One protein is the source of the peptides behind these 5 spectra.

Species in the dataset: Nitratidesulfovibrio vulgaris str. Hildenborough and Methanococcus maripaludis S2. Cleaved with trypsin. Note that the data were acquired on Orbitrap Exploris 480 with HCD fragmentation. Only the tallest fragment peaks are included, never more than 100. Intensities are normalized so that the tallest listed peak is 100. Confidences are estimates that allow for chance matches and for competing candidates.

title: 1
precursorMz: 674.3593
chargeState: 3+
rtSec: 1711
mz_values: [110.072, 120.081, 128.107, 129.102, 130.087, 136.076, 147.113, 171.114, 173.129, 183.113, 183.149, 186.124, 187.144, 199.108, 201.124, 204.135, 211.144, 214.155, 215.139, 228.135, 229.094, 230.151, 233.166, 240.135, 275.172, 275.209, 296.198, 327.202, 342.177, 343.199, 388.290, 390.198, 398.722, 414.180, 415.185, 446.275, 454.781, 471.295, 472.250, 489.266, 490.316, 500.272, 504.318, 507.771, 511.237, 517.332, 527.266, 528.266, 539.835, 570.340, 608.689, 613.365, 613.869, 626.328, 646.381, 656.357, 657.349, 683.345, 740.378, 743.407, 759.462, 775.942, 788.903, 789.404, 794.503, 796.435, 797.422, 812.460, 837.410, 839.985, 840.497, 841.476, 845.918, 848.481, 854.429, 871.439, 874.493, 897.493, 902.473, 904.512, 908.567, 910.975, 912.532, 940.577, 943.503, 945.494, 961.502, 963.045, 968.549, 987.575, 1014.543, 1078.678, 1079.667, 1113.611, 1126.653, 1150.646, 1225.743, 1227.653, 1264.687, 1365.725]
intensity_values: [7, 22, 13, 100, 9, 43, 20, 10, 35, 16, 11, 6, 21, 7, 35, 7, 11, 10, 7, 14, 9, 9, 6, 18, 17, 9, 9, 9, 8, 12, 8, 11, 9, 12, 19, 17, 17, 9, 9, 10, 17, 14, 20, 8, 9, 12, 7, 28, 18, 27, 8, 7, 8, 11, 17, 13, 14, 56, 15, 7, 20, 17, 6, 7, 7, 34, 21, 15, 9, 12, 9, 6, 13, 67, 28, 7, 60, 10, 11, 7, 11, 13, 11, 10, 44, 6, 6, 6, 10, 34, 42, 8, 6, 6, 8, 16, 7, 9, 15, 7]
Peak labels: 129.102 y1-H2O; 130.087 y1-NH3; 136.076 Imm-Y; 147.113 y1; 173.129 a2; 183.113 b2-H2O; 201.124 b2; 275.209 y2; 296.198 b3-H2O; 342.177 internal LNN; 388.290 y3; 500.272 internal EELK; 517.332 y4; 646.381 y5; 740.378 y12++; 759.462 y6; 788.903 y13-NH3++; 789.404 y13-NH3++ 13C; 797.422 y13++; 845.918 y14-NH3++; 854.429 y14++; 871.439 b8; 874.493 y7; 902.473 y15-NH3++; 910.975 y15++; 961.502 y16++; 987.575 y8; 1150.646 y9; 1264.687 y10; 1365.725 y11
Best candidate: VTLNNNTNYLDLEELKK
ID confidence: 99%

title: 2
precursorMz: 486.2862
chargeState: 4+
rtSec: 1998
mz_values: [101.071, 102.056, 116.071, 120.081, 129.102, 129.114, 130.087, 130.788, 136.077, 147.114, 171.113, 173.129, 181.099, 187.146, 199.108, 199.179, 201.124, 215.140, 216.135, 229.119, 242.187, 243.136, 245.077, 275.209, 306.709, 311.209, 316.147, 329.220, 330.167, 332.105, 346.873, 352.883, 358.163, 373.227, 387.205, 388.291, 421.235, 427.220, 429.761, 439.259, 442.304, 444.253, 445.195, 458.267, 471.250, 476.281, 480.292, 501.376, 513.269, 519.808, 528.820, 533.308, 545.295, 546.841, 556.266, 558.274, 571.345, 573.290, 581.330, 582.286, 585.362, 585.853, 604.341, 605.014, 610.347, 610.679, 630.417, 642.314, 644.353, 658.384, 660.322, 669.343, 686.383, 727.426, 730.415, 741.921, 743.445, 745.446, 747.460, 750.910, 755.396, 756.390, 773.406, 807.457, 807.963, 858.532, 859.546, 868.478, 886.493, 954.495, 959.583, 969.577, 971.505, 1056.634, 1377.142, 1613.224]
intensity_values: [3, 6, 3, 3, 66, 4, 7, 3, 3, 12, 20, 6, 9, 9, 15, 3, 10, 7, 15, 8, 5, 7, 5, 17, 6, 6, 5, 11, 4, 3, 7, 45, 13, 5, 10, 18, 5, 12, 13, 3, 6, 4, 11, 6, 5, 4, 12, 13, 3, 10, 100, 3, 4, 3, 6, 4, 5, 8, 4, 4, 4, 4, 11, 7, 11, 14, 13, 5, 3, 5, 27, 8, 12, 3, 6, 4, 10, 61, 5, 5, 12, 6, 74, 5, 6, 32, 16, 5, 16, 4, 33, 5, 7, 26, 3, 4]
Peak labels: 102.056 Imm-E; 129.102 y1-H2O; 130.087 y1-NH3; 147.114 y1; 171.113 internal PT-CO; 173.129 a2; 181.099 internal PT-H2O; 187.146 internal TI-CO; 199.108 internal PT; 201.124 b2; 215.140 internal TI; 216.135 internal SK; 229.119 internal DL; 242.187 internal KI; 243.136 internal IE; 245.077 internal DE; 275.209 y2; 306.709 y5-H2O++; 311.209 b3-H2O; 329.220 b3; 330.167 internal IES; 352.883 y9+++; 358.163 internal IDE; 373.227 y6++; 387.205 b7++; 388.291 y3; 427.220 internal DLPT; 429.761 y7++; 442.304 b4; 445.195 internal IESD; 471.250 internal IDEL; 480.292 y8++; 501.376 y4; 519.808 y9-H2O++; 528.820 y9++; 556.266 internal PTIDE; 571.345 b5; 581.330 y15+++; 585.362 y10++; 610.347 y16+++; 610.679 y16+++ 13C; 630.417 y5; 658.384 b6; 669.343 internal PTIDEL; 686.383 y12++; 727.426 y6-H2O; 745.446 y6; 750.910 y13++; 755.396 b7-H2O; 756.390 b7-NH3; 773.406 b7; 807.457 y14++; 807.963 y14++ 13C; 858.532 y7; 868.478 b8-H2O; 886.493 b8; 959.583 y8; 1056.634 y9
Best candidate: ISKIESDLPTIDELLKK
ID confidence: 99%

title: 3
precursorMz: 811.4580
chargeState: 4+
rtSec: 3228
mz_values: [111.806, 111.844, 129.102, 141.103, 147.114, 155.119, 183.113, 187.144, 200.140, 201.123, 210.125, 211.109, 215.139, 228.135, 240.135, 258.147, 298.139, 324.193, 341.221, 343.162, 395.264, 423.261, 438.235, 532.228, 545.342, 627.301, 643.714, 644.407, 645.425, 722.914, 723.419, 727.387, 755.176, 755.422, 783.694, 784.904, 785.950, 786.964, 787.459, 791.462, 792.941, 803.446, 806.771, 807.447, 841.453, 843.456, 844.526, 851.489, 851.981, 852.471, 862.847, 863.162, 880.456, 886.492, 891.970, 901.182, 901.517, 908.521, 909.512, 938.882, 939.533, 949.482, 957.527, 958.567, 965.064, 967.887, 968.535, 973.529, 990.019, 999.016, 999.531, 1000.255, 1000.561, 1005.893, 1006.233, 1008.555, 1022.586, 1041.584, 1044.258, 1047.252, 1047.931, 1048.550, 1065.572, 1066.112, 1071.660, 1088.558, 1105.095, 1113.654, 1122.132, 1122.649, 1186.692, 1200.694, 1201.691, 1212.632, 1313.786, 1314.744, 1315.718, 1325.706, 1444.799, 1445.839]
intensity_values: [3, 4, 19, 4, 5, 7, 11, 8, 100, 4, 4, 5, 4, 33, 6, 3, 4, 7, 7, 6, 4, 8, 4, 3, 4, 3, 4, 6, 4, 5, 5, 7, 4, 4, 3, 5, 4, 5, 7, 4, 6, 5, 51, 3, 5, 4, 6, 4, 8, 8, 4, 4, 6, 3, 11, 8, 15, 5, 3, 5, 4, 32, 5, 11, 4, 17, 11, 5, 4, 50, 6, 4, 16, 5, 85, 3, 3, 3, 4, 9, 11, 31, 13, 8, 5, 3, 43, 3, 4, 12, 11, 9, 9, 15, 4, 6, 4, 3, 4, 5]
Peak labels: 129.102 y1-H2O; 147.114 y1; 200.140 a2; 210.125 b2-H2O; 211.109 b2-NH3; 228.135 b2; 258.147 y2-H2O; 343.162 b3; 545.342 y4; 644.407 y5; 722.914 y12++; 723.419 y12++ 13C; 786.964 y13++; 787.459 y13++ 13C; 844.526 y7; 851.489 y14++; 958.567 y8; 1005.893 y26+++; 1071.660 y9; 1122.132 y19++; 1200.694 y10; 1201.691 y10 13C; 1313.786 y11; 1444.799 y12
Best candidate: NIDSIDTIKLSDIIEKMIEINSIVRIEK
ID confidence: 99%

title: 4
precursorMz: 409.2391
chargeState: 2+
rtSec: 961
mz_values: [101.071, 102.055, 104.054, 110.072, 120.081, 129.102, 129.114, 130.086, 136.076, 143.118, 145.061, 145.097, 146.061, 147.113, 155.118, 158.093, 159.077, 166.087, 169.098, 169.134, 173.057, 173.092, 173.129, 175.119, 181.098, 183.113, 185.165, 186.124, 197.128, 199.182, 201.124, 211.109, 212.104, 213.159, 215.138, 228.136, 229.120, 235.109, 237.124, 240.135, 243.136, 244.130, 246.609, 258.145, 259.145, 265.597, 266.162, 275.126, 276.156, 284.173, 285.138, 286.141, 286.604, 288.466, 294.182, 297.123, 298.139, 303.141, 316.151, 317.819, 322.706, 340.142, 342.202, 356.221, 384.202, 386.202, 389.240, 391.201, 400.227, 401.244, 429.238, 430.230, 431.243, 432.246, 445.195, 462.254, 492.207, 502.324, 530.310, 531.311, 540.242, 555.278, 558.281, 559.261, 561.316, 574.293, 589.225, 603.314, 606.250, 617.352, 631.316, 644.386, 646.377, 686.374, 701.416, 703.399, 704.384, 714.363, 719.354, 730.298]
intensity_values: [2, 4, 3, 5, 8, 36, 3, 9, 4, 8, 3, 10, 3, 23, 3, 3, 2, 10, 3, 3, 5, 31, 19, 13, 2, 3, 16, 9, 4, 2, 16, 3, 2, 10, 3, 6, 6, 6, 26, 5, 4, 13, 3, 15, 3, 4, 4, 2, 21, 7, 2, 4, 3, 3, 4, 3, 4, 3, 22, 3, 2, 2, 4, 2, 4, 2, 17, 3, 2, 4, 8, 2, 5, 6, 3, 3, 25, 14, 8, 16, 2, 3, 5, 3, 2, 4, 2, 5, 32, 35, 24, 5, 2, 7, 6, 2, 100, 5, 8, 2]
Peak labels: 102.055 Imm-E; 129.102 y1-H2O; 130.086 y1-NH3; 147.113 y1; 173.129 a2; 183.113 b2-H2O; 201.124 b2; 258.145 y2-H2O; 276.156 y2; 298.139 b3-H2O; 316.151 b3; 342.202 internal DII; 356.221 internal IIE; 389.240 y3; 429.238 b4; 502.324 y4; 617.352 y5; 686.374 y6-H2O; 704.384 y6
Best candidate: LSDIIEK
ID confidence: 98%

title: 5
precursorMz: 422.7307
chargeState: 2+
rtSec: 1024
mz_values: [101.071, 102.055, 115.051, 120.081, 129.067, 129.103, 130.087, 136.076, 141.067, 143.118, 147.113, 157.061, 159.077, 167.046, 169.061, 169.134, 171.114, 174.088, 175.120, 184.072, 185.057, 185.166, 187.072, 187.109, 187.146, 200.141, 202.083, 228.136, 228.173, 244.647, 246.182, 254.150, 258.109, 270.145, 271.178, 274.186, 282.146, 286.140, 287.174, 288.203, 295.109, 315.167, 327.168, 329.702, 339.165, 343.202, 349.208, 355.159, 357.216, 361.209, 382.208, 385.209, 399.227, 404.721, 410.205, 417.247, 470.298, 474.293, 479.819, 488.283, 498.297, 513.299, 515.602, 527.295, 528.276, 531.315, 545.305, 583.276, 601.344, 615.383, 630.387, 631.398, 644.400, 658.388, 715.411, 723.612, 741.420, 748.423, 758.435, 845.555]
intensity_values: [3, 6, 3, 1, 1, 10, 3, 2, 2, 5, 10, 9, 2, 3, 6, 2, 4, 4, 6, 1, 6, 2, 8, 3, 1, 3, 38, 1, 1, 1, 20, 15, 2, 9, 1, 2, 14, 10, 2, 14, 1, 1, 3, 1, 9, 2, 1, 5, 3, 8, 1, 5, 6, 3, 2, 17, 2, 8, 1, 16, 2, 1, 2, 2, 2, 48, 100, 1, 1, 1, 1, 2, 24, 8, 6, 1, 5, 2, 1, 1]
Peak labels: 101.071 internal GA-CO; 102.055 a1; 129.067 internal GA; 143.118 internal GI-CO; 159.077 a2; 169.061 b2-H2O; 171.114 internal GI; 175.120 y1; 187.072 b2; 228.136 internal GIG; 244.647 y4++; 258.109 internal GAE; 271.178 y2-NH3; 282.146 b3-H2O; 288.203 y2; 329.702 y6++; 339.165 b4-H2O; 349.208 y7-H2O++; 410.205 b5-H2O; 417.247 y3; 488.283 y4; 527.295 y5-H2O; 528.276 y5-NH3; 545.305 y5; 658.388 y6; 715.411 y7
Best candidate: EGIGAELR
ID confidence: 99%
Looks chimeric with: SNIGIDVK (2+, m/z 423.24): 147.113 y1; 202.083 b2; 246.182 y2; 315.167 b3; 361.209 y3; 474.293 y4; 531.315 y5; 644.400 y6

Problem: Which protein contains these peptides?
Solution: Replication factor A1 (MMP0122, Q6M0Z6, Methanococcus maripaludis).

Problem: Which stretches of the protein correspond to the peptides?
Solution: NIDSIDTIKLSDIIEKMIEINSIVRIEK (26-53), LSDIIEK (35-41), ISKIESDLPTIDELLKK (123-139), EGIGAELR (157-164), VTLNNNTNYLDLEELKK (228-244).

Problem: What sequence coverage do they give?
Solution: Coverage: 70 of 302 residues, 23%.